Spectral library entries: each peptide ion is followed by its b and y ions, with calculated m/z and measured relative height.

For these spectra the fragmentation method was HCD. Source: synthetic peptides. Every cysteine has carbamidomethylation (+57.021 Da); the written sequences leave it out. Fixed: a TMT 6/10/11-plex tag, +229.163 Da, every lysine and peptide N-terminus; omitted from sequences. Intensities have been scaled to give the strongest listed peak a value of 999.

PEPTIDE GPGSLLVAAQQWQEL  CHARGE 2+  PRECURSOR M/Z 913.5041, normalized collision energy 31
132.102   100 y1
261.145   20 y2
287.192   50 b1
389.203   90 y3
441.266   20 b3
528.298   90 b4
575.282   90 y4
641.382   300 b5
703.341   30 y5
754.466   749 b6
853.534   999 b7
924.572   739 b8
995.609   549 b9
1123.667   450 b10
1251.726   470 b11
1437.805   80 b12

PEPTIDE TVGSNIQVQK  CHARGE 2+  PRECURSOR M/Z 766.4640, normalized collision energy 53
331.218   999 b1
376.276   300 y1
430.286   310 b2
487.308   390 b3
504.334   160 y2
574.340   290 b4
603.403   80 y3
688.383   519 b5
731.461   20 y4
801.467   90 b6
929.525   50 b7

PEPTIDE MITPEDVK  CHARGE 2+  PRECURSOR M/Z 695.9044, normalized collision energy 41
360.210   50 y4^2
361.211   999 b1
376.276   390 y1
408.737   20 y5^2
474.295   500 b2
475.344   589 y2
575.342   320 b3
590.371   150 y3
719.414   50 y4
801.438   40 b5
816.466   460 y5
916.465   200 b6
917.514   160 y6
1015.533   20 b7
1030.598   50 y7

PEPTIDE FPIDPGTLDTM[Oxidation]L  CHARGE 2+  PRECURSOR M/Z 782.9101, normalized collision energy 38
279.137   170 y2
377.239   390 b1
380.185   60 y3
474.291   50 b2
587.375   150 b3
702.402   999 b4
856.477   90 b6
957.524   120 b7
1070.608   30 b8
1185.635   60 b9

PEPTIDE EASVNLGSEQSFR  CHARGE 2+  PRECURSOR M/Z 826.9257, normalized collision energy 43
175.119   689 y1
322.187   180 y2
359.213   999 b1
409.219   160 y3
430.250   559 b2
517.282   879 b3
537.278   400 y4
616.350   410 b4
666.321   50 y5
730.393   749 b5
753.353   60 y6
810.374   150 y7
843.477   140 b6
900.499   130 b7
923.458   110 y8
987.531   60 b8
1037.501   110 y9
1116.573   50 b9
1136.569   50 y10
1223.601   70 y11
1244.632   20 b10
1294.639   140 y12
1478.732   50 b12

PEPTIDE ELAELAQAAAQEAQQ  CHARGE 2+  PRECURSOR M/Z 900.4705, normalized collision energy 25
147.076   500 y1
275.135   860 y2
346.172   541 y3
359.213   69 b1
472.297   97 b2
475.215   305 y4
543.334   166 b3
603.273   305 y5
672.377   319 b4
674.310   291 y6
745.348   153 y7
785.461   472 b5
816.385   125 y8
856.498   610 b6
944.443   69 y9
984.556   652 b7
1015.480   42 y10
1055.593   777 b8
1126.631   999 b9
1197.668   749 b10
1325.726   375 b11
1454.769   388 b12
1525.806   347 b13
1653.865   42 b14

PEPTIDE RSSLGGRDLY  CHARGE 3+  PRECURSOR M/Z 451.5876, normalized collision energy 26
182.081   341 y1
193.639   91 b1^2
237.155   113 b2^2
280.671   91 b3^2
337.213   45 b4^2
365.724   45 b5^2
394.235   23 b6^2
472.285   23 b7^2
529.799   68 b8^2
623.315   113 y5
680.336   999 y6
793.420   159 y7
880.452   159 y8
967.484   68 y9

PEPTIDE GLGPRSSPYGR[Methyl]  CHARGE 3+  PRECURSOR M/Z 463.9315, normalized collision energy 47
189.135   619 y1
246.156   170 y2
253.640   80 y4^2
287.192   490 b1
355.729   100 b5^2
399.245   30 b6^2
400.276   529 b2
409.219   270 y3
442.761   170 b7^2
457.297   999 b3
495.759   30 y9^2
506.272   430 y4
552.301   30 y10^2
554.350   30 b4
593.304   180 y5
680.336   300 y6

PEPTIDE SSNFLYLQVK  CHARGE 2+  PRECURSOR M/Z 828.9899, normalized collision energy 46
317.202   330 b1
376.276   310 y1
404.234   300 b2
475.344   160 y2
518.277   999 b3
603.403   70 y3
665.346   819 b4
716.487   40 y4
778.430   430 b5
879.550   20 y5
941.493   140 b6
1054.577   20 b7

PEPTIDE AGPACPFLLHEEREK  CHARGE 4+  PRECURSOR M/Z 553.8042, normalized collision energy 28
301.207   20 b1
331.213   10 y3^2
352.859   30 y6^3
358.229   170 b2
376.276   20 y1
390.554   30 y7^3
395.735   80 y4^2
428.249   30 y8^3
460.256   40 y5^2
477.272   10 y9^3
509.622   490 y10^3
526.319   609 b4
528.785   230 y6^2
562.966   90 y11^3
585.327   400 y7^2
641.869   400 y8^2
647.352   10 b10^2
686.349   350 b5
711.874   20 b11^2
715.404   200 y9^2
763.930   999 y10^2
843.945   30 y11^2
930.471   30 b7

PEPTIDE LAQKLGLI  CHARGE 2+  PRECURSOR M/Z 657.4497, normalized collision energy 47
132.102   20 y1
245.186   20 y2
343.254   999 b1
414.291   769 b2
415.292   100 y4
450.308   310 b4^2
450.808   100 y6^2
486.326   80 y7^2
506.850   110 b5^2
535.360   170 b6^2
542.350   579 b3
591.902   10 b7^2
772.549   80 y5
900.608   40 y6
971.645   70 y7

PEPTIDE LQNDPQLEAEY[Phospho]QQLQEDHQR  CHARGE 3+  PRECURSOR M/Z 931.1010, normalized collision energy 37
175.119   110 y1
303.178   90 y2
343.254   90 b1
440.236   460 y3
471.313   110 b2
555.263   120 y4
585.356   110 b3
684.306   150 y5
700.383   999 b4
777.323   10 y11^2
797.435   60 b5
812.365   200 y6
925.494   480 b6
1038.578   100 b7
1053.507   90 y8
1167.621   120 b8
1181.566   60 y9
1238.658   50 b9
1367.700   30 b10
1424.595   30 y10
1553.638   10 y11
1624.675   20 y12

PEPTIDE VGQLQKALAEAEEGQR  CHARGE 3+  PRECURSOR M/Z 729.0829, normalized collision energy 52
175.119   999 y1
303.178   90 y2
329.239   509 b1
360.199   609 y3
386.260   549 b2
489.242   220 y4
514.319   699 b3
556.863   170 b6^2
592.382   140 b7^2
618.284   30 y5
627.403   180 b4
648.924   50 b8^2
684.442   30 b9^2
689.321   130 y6
748.964   20 b10^2
755.461   160 b5
784.482   50 b11^2
818.364   30 y7
889.401   60 y8
1002.485   30 y9
1073.522   30 y10

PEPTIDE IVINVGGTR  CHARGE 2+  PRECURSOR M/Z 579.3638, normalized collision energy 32
175.119   390 y1
276.167   30 y2
333.188   30 y3
343.254   759 b1
390.210   80 y4
442.323   420 b2
489.278   80 y5
555.407   320 b3
603.321   190 y6
669.450   470 b4
716.405   400 y7
768.518   330 b5
815.473   999 y8
825.540   250 b6
882.561   200 b7
983.609   150 b8